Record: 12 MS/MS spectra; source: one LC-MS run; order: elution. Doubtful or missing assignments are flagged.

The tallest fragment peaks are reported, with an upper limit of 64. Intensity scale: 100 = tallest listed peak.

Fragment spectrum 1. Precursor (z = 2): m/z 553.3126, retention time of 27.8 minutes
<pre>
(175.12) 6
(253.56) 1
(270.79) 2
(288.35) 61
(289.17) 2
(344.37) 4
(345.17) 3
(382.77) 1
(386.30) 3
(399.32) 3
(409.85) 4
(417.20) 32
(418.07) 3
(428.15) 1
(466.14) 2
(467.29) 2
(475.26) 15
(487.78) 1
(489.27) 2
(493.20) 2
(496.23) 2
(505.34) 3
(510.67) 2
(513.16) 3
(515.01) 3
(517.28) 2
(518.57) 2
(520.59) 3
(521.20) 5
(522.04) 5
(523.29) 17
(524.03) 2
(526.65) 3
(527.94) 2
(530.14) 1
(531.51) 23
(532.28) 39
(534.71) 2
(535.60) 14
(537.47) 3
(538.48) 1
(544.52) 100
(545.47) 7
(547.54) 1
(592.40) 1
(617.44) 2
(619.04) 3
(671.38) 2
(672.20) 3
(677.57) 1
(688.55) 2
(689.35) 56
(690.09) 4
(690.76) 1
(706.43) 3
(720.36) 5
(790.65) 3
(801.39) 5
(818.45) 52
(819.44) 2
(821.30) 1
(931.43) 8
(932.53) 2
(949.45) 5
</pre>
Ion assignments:
- 175.12: y1+
- 288.35: y2+
- 386.30: b1+
- 399.32: y3-H2O+
- 417.20: y3+
- 418.07: y3+ isotope
- 532.28: y4+
- 544.52: p-H2O++
- 671.38: b4-H2O+
- 689.35: b4+
- 720.36: y6+
- 801.39: b5-NH3+
- 818.45: b5+
- 819.44: b5+ isotope
- 931.43: b6+
- 932.53: b6+ isotope
Possible sequences: {"[+229.1629]-RTSDEIR": "90%"}

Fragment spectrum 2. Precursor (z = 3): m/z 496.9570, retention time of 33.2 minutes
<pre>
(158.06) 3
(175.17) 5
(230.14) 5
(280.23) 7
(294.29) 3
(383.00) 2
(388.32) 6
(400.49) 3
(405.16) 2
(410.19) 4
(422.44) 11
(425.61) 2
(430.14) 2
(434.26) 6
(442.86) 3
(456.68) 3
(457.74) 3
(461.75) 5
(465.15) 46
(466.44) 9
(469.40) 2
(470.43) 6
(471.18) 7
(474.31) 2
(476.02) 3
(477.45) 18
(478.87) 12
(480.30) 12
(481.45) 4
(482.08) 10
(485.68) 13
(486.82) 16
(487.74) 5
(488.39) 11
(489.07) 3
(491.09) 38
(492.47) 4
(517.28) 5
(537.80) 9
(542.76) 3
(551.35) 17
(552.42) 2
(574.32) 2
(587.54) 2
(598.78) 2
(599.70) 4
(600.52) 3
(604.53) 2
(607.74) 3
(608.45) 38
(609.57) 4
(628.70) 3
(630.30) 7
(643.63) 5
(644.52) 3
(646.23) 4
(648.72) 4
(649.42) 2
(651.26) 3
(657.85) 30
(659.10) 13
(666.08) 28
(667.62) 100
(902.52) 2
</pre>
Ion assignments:
- 175.17: y1+
- 388.32: y3+
- 422.44: b3++
- 486.82: b4++
- 491.09: p-H2O+++
- 517.28: y4+
- 551.35: b5++
- 587.54: b1+
- 608.45: b6++
- 646.23: y5+
- 657.85: b7++
- 902.52: y7+
Possible sequences: {"[+229.1629]-K[+229.1629]QQEENVR": "85%"}

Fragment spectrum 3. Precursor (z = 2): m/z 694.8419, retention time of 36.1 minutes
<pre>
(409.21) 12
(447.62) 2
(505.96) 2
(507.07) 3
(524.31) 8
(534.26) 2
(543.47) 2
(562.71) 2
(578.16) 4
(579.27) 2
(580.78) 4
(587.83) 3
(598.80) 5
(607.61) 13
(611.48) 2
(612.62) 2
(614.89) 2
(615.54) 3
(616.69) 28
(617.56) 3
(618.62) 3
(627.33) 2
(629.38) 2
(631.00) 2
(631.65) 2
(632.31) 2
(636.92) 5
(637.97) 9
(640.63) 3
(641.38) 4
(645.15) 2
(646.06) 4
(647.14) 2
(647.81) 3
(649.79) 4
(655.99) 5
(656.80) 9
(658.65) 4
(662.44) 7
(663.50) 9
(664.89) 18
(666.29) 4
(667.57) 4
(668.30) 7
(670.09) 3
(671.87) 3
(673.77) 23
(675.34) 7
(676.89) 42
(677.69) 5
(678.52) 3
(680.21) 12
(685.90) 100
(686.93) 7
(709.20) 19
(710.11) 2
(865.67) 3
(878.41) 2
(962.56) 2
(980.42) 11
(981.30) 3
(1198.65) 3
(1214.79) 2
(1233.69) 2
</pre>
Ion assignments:
- 409.21: y3+
- 524.31: y4+
- 607.61: b9++
- 662.44: y5-H2O+
- 680.21: y5+
- 685.90: p-H2O++
- 709.20: b5+
- 710.11: b5+ isotope
- 980.42: b7+
- 981.30: b7+ isotope
Possible sequences: {"[+229.1629]-GGYSDRDAYR": "55%"}

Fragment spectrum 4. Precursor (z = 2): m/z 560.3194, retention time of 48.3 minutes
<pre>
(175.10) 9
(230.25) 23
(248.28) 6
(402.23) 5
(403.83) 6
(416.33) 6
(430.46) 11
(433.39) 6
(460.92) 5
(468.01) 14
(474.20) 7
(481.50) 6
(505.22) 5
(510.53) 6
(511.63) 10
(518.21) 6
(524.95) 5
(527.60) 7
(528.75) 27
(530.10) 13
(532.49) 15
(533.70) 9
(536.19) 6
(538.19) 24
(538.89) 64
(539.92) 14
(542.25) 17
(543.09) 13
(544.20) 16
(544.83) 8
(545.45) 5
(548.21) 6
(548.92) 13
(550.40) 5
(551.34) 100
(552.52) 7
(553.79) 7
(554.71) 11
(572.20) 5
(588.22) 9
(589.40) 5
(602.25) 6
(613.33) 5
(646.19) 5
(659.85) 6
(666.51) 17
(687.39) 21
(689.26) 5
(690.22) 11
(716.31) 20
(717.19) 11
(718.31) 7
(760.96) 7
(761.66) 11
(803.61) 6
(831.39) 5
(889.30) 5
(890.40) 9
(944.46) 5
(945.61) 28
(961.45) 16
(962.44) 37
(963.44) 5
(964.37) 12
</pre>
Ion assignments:
- 175.10: y1+
- 416.33: y4-NH3+
- 430.46: b2+
- 433.39: y4+
- 532.49: y5+
- 551.34: p-H2O++
- 687.39: b5+
- 690.22: y7+
- 831.39: b7+
- 945.61: b8+
Possible sequences: {"[+229.1629]-SLGTVSGNR": "60%"}

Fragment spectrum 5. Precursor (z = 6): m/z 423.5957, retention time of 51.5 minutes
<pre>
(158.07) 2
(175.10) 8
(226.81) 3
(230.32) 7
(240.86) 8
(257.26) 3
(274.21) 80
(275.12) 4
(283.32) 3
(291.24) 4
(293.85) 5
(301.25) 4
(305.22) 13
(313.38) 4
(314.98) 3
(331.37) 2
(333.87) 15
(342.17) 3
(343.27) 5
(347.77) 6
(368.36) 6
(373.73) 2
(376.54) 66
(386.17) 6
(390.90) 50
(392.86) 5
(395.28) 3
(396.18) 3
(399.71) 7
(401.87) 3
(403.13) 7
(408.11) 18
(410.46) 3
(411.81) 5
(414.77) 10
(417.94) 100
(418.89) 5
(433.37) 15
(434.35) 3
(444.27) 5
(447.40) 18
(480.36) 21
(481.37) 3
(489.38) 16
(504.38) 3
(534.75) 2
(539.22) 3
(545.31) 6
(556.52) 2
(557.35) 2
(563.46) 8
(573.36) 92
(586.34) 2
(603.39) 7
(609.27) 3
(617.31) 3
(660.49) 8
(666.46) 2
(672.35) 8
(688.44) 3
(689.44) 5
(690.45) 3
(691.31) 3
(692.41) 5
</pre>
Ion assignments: no ion series assigned
Possible sequences: unknown

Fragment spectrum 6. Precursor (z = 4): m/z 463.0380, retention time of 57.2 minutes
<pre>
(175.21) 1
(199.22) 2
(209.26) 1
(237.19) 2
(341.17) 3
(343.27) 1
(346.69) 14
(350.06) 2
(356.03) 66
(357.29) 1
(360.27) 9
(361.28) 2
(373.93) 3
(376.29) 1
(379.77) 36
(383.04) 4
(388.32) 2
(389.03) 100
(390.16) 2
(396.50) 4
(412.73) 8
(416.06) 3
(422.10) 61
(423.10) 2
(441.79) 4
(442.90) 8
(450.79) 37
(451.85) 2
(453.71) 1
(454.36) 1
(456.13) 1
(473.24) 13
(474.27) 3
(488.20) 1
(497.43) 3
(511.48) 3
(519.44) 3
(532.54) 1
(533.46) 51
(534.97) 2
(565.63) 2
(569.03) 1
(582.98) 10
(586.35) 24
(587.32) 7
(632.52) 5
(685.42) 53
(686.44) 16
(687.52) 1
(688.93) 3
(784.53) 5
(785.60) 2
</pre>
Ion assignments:
- 237.19: y4++
- 360.27: y3+
- 361.28: y3+ isotope
- 389.03: b6+++
- 422.10: b7+++
- 473.24: y4+
- 474.27: y4+ isotope
- 533.46: b5++
- 582.98: b6++
- 586.35: y5+
- 632.52: b7++
- 685.42: y6+
- 686.44: y6+ isotope
- 688.93: b8++
- 784.53: y7+
- 785.60: y7+ isotope
Possible sequences: {"[+229.1629]-K[+229.1629]FGHHVVIIGQR": "95%"}

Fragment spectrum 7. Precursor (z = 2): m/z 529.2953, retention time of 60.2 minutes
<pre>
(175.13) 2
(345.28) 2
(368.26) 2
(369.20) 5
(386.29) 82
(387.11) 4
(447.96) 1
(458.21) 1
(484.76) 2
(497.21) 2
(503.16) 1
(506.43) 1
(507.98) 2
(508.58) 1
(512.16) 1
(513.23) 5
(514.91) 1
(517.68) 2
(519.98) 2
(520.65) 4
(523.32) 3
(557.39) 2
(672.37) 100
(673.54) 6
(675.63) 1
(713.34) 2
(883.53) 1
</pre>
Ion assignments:
- 175.13: y1+
- 345.28: b1+
- 368.26: y3-H2O+
- 369.20: y3-NH3+
- 386.29: y3+
- 387.11: y3+ isotope
- 557.39: b3+
- 672.37: b4+
- 673.54: b4+ isotope
- 883.53: b6+
Possible sequences: {"[+229.1629]-DLVDPNR": "85%"}

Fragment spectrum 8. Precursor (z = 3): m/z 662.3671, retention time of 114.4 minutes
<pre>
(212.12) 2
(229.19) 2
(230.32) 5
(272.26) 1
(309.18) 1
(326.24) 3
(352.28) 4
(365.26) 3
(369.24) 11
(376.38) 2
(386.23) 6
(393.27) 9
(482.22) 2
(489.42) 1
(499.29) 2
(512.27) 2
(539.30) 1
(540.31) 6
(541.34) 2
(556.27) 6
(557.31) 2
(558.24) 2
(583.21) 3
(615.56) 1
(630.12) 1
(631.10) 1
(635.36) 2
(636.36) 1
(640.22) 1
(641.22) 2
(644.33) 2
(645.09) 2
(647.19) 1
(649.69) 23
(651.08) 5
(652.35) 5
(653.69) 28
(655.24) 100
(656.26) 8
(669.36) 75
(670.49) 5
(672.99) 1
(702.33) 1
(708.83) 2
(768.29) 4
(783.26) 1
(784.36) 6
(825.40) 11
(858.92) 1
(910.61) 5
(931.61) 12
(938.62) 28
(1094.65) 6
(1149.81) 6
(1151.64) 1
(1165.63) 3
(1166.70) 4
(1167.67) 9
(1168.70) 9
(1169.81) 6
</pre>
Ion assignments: no ion series assigned
Possible sequences: no reliable match

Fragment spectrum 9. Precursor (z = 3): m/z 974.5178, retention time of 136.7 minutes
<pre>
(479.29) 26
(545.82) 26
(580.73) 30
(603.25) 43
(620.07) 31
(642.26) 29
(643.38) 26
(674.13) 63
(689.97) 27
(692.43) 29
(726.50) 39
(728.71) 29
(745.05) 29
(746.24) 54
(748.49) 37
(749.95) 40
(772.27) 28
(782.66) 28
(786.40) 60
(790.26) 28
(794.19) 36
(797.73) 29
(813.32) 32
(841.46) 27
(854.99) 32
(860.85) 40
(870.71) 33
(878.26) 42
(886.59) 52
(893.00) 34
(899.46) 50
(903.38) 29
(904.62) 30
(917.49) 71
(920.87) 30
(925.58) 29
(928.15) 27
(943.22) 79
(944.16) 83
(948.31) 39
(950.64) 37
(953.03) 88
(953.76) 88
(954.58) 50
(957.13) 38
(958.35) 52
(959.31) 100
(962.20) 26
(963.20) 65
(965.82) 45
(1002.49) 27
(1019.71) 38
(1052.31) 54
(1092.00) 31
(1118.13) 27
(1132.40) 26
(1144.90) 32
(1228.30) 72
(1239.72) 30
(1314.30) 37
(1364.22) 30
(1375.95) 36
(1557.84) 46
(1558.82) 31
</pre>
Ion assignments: no ion series assigned
Possible sequences: no reliable match

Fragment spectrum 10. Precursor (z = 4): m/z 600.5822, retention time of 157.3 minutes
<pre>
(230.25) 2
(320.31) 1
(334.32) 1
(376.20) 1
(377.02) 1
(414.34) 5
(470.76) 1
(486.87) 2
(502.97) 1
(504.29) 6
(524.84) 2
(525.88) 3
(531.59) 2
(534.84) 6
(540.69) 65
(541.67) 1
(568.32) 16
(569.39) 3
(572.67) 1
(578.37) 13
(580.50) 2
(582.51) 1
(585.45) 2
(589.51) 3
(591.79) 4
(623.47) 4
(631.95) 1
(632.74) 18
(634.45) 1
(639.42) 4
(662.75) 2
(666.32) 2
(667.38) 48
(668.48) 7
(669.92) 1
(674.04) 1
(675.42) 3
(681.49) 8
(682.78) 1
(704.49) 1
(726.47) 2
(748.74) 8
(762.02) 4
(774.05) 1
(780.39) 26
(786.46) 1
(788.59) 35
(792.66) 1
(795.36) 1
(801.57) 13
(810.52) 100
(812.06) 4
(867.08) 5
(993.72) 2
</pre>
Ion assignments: no ion series assigned
Possible sequences: unidentified

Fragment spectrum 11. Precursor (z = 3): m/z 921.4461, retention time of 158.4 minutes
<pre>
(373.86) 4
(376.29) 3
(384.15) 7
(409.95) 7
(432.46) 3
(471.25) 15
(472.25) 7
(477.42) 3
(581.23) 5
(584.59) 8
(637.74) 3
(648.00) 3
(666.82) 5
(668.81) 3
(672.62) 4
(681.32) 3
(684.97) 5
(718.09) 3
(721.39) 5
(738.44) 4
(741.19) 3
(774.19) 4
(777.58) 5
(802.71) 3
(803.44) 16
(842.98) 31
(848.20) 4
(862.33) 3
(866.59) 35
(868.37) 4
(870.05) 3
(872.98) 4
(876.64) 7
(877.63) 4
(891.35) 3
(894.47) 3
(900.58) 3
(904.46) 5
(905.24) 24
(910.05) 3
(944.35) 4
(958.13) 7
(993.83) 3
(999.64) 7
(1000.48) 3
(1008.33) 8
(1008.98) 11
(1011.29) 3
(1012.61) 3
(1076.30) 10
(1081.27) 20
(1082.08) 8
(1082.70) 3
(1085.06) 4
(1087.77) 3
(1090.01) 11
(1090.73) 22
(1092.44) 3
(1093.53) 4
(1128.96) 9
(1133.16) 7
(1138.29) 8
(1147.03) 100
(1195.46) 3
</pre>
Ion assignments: no ion series assigned
Possible sequences: no reliable match

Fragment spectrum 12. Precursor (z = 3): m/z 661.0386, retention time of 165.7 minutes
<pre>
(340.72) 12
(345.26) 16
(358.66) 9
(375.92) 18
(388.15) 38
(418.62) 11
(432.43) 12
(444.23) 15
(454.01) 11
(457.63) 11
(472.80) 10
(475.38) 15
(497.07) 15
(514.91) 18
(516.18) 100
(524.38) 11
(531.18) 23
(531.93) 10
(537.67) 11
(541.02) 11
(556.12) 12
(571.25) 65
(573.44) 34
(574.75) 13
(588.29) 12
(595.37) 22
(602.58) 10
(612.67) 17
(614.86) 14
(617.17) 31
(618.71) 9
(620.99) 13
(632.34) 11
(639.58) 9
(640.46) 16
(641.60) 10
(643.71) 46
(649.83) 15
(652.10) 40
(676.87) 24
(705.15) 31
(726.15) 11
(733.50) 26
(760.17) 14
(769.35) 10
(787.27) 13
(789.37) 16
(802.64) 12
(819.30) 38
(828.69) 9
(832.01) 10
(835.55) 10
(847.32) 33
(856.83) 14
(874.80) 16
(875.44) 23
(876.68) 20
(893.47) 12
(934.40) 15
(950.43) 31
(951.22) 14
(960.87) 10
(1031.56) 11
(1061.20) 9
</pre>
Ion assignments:
- 444.23: a2+
- 516.18: y9++
- 524.38: b7++
- 573.44: b8++
- 617.17: y5+
- 640.46: b4+
- 769.35: b5-H2O+
- 787.27: b5+
- 835.55: y7+
- 847.32: b13++
- 934.40: y8+
- 950.43: b6+
- 1031.56: y9+
Possible sequences: {"[+229.1629]-ELAPFYPVFAEISLR": "70%"}

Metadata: Species of origin: Paratrimastix pyriformis. Conditions of this sample: material: cells; tmt channels: differential centrifugation subcellular fractions (LOPIT). Cleaved with trypsin. Acquired on Orbitrap Fusion with CID. Fragment masses are of low resolution, good to about 0.5 m/z.